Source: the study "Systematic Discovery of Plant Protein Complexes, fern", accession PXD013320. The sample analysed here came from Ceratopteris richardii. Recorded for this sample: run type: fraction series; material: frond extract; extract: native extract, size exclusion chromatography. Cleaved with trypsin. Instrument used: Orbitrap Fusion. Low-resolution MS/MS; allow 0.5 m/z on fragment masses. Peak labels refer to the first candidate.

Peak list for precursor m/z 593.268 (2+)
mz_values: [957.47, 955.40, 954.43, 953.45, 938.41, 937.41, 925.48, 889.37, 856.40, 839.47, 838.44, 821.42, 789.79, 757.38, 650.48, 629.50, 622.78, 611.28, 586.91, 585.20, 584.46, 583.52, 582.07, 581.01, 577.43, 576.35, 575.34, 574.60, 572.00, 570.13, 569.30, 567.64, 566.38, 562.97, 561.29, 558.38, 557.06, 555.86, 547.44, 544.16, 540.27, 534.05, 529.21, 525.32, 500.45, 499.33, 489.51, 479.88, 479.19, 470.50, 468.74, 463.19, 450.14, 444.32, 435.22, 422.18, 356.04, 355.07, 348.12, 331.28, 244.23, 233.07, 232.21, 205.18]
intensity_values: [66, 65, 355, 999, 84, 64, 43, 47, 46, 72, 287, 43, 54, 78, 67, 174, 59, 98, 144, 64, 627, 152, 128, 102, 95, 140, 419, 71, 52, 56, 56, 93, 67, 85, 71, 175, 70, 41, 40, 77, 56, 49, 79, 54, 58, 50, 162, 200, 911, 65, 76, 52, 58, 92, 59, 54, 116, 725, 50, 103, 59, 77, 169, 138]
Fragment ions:
ion	m/z
y4	450.14
y6	650.48
y8	838.44
y9	953.45
b3	348.12
b4	435.22
y8-NH3	821.42
a2	205.18
prec-H2O^2+	584.46
y8 iso1	839.47
y9 iso1	954.43
Proposed sequence: TMDSTSLSSEK
How sure: 95%
Mods: none
Chemical formula: C46H80N12O22S
Bonds covered: 5 of 10
Protein match: Proteasome subunit alpha type (KP509_04G045700, A0A8T2USL2)
Protein positions: 199-209
Taxon: Ceratopteris richardii
Observed mass: 1184.521 Da